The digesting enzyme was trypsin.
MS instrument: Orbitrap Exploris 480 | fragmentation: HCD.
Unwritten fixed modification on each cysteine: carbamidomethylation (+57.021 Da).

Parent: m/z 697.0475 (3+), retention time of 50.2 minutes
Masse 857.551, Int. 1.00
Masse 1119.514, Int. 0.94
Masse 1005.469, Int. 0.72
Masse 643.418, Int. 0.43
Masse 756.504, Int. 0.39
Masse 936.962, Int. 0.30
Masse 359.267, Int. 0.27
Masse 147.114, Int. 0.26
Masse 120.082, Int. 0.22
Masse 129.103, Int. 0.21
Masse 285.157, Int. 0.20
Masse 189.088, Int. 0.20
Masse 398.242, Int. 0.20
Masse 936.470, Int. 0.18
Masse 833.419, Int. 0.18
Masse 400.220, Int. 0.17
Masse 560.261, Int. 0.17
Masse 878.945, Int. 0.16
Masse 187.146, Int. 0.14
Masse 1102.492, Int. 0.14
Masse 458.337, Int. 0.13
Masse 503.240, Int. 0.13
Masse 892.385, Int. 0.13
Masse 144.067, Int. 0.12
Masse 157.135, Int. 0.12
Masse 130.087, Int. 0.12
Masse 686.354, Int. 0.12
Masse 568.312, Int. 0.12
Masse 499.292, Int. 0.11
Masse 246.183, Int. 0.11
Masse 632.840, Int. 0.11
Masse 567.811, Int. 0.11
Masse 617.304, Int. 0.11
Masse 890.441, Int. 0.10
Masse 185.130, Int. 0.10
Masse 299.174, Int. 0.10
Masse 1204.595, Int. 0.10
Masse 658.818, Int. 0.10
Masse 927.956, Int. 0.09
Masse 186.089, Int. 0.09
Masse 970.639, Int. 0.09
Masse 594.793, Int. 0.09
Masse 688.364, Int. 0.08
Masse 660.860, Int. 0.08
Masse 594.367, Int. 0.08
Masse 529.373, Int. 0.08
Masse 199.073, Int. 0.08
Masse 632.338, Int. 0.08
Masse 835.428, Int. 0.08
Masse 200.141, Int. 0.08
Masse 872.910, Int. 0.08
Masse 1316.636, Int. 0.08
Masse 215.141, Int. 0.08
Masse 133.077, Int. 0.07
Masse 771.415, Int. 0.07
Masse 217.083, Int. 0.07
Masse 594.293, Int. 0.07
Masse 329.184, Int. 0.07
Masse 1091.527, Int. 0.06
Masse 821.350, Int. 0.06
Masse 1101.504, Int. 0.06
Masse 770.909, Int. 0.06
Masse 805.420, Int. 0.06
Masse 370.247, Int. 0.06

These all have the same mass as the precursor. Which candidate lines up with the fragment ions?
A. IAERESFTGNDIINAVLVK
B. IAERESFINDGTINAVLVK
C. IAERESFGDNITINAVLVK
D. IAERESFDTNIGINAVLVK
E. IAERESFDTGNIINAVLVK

IAERESFGDNITINAVLVK, option C. Per candidate, the matched b and y ions number 10 for A, 11 for B, 17 for C, 10 for D and 10 for E.

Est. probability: 99%
Peak identities: y8 857.55, b10 1119.51, b9 1005.47, y6 643.42, y7 756.50, y3 359.27, y1 147.11, imm. F 120.08, y1-H2O 129.10, int. NAV 285.16, int. ES-CO 189.09, int. INAV 398.24, b7 833.42, int. TINA 400.22, b10(2+) 560.26, int. IT-CO 187.15, b10-NH3 1102.49, y4 458.34, b9(2+) 503.24, a2 157.14, y1-NH3 130.09, b6 686.35, y2 246.18, b8 890.44, b2 185.13, int. INA 299.17, b12-NH3(2+) 658.82, int. NA 186.09, y9 970.64, y5 529.37, int. ES-H2O 199.07, int. IT 215.14, int. ES 217.08, int. NIT 329.18, b10-H2O 1101.50, a7 805.42